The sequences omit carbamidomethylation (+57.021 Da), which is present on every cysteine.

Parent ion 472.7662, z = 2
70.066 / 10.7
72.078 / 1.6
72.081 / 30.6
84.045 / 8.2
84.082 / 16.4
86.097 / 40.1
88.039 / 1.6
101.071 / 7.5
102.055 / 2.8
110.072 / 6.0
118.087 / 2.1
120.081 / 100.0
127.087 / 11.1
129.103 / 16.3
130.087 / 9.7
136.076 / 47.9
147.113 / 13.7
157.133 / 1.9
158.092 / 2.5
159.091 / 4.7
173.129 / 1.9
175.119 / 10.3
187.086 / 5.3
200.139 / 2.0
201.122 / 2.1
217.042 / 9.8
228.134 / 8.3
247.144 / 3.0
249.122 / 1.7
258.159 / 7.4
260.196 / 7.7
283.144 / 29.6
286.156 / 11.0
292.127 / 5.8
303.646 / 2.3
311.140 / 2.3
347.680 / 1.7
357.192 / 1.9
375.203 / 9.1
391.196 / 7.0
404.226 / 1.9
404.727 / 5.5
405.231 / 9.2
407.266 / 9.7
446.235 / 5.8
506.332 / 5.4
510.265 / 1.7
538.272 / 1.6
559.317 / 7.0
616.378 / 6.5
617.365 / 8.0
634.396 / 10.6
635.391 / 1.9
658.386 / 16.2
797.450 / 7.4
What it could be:
1) FYQVFIK (confidence 99%)
Monoisotopic mass: 943.5167 Da
Mass error: +1.2 ppm
Share of listed intensity explained: 71%
Cleavages seen: 6 of 6
Source protein: Ribosome biogenesis GTPase A (ylqF, A0AAX1K581)
Precursor neutral mass: 943.518 Da
Order not fixed by the main ion series: none
Peak annotations: 120.081 [imm(F)], 136.076 [imm(Y)], 86.097 [imm(L/I)], 72.081 [imm(V)], 283.144 [a2], 84.082 [imm(K-NH3)], 129.103 [y1-H2O], 147.113 [y1], 634.396 [y5], 407.266 [y3], 130.087 [y1-NH3], 375.203 [internal QVF], 228.134 [internal QV], 84.045 [imm(Q-NH3)], 617.365 [y5-NH3], 260.196 [y2], 101.071 [imm(Q)], 797.450 [y6], 391.196 [internal YQV], 506.332 [y4], 247.144 [internal VF], 311.140 [b2], 200.139 [internal QV-CO], 538.272 [b4]

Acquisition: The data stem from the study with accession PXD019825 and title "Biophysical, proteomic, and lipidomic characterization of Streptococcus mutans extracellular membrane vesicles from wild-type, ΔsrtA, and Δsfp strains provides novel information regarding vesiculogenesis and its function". Sampled organism(s): Streptococcus mutans serotype C. Recorded for this sample: material: cytoplasmic membrane; medium: Terleckyj defined medium; genotype: srtA deletion. The protease used was trypsin. Spectra from Q Exactive HF.